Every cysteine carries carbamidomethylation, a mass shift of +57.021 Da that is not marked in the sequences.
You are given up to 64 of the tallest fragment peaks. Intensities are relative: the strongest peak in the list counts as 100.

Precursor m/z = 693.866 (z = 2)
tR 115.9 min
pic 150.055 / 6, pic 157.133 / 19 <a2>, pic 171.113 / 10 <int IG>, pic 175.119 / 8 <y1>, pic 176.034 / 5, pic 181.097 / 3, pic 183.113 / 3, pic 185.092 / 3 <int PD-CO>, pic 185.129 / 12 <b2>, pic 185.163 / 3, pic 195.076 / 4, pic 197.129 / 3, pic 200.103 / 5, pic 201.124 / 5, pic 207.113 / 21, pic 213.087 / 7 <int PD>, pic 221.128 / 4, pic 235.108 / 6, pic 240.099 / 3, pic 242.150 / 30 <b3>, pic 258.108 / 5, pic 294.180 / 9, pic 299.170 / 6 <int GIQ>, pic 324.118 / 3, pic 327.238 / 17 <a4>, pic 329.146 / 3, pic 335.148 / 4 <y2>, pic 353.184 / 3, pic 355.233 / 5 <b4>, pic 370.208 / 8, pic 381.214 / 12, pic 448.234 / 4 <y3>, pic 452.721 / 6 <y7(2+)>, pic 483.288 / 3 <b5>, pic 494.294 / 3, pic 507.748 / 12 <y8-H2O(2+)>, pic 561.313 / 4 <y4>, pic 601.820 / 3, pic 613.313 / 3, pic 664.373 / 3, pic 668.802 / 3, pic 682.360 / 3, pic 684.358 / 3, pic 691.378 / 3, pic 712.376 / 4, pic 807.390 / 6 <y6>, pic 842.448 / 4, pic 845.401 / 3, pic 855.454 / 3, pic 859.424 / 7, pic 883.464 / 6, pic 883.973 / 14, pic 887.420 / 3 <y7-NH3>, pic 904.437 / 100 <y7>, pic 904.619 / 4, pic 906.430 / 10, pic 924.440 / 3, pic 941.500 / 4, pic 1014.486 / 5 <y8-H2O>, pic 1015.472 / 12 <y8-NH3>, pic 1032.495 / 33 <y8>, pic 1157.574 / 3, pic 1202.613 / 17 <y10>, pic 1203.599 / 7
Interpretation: AIGIQPDMIICR
How sure: very strong, 99%
Mods: only the fixed ones
Molecular formula: C59H103N17O17S2
Calculated monoisotopic mass: 1385.7159 Da
Explained intensity: 61%
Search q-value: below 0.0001
Protein match: CTP synthase (pyrG, O67353)
Taxon: Aquifex aeolicus

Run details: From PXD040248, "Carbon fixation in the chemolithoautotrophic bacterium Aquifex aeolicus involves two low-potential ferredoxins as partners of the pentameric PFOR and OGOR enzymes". The sample material stems from Aquifex aeolicus. Experimental condition: strain: VF5; material: cells; medium: SME mineral medium with H2/CO2 and thiosulfate; time: late exponential phase; extract: soluble fraction. The proteins had been digested by trypsin. Acquisition details: instrument Q Exactive, fragmentation HCD.